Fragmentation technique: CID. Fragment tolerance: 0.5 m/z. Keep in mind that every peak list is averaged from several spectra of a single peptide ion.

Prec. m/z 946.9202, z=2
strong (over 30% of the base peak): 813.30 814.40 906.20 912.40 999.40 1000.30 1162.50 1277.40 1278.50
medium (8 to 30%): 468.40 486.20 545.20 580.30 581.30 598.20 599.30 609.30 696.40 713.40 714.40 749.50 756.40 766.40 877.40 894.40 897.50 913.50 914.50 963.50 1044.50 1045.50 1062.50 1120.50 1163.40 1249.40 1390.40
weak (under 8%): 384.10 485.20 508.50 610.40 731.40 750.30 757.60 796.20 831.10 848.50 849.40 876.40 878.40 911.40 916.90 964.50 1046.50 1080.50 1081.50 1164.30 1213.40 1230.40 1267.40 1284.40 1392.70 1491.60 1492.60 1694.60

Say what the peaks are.
384.10: b4-H2O, 485.20: b5-H2O, 486.20: b5-NH3, 598.20: b6-H2O, 599.30: b6-NH3, 609.30: y5, 610.40: y5 isotope, 713.40: b7-H2O, 731.40: b7, 756.40: y6, 757.60: y6 isotope, 813.30: y7, 814.40: y7 isotope, 876.40: b8-H2O, 877.40: b8-NH3, 878.40: b8-NH3 isotope, 894.40: b8, 912.40: y8, 913.50: y8 isotope, 963.50: b9-H2O, 999.40: y9, 1000.30: y9 isotope, 1062.50: b10-H2O, 1080.50: b10, 1120.50: b11-NH3, 1162.50: y10, 1163.40: y10 isotope, 1267.40: b12-NH3, 1277.40: y11, 1278.50: y11 isotope, 1491.60: y13, 1492.60: y13 isotope

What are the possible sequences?
QASDTIDYSVGFTDM(+15.99)AR
Reliability: 0.99
Other candidates: n/a